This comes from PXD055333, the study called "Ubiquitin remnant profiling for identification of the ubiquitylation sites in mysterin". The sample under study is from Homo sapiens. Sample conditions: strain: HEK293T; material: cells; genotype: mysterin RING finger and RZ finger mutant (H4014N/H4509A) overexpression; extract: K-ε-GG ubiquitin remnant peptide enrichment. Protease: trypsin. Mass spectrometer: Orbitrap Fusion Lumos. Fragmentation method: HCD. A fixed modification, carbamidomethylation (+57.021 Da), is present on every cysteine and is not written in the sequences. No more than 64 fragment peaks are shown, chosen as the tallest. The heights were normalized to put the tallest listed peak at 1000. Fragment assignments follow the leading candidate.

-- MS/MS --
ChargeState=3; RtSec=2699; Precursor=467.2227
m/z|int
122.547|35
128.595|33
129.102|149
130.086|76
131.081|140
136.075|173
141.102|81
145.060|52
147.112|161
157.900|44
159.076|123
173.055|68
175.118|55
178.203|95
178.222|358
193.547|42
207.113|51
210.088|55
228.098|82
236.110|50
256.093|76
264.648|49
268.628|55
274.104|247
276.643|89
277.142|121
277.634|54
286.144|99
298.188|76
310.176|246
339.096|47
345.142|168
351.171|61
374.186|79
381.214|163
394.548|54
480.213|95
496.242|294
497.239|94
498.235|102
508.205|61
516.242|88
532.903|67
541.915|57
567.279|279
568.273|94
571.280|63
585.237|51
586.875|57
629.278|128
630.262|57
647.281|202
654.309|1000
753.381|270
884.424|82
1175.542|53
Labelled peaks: 147.11 [y1 +K] | 310.18 [y2 +Y] | 381.21 [y3 +A] | 496.24 [y4 +D] | 567.28 [y5 +A] | 654.31 [y6 +S] | 753.38 [y7 +V] | 884.42 [y8 +M] | 173.06 [b2 +DG] | 274.10 [b3 +T] | 516.24 [b4 +K(gg)] | 647.28 [b5 +M] | 129.10 [y1-H2O] | 130.09 [y1-NH3] | 256.09 [b3-H2O] | 498.24 [b4-H2O] | 629.28 [b5-H2O] | 630.26 [b5-NH3] | 145.06 [a2] | 131.08 [GT-CO internal] | 159.08 [GT internal] | 345.14 [SADA internal] | 374.19 [K(gg)M internal] | 136.08 [Imm-Y]
Candidates:
1. DGTK(gg)MVSADAYK	0.99
PTMs: a diglycine remnant of ubiquitin on K4
Monoisotopic mass: 1398.6449 Da
Mass error: +1.0 ppm
Explained intensity: 65%
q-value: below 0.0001
Protein match: 2',3'-cyclic-nucleotide 3'-phosphodiesterase (CNP, P09543)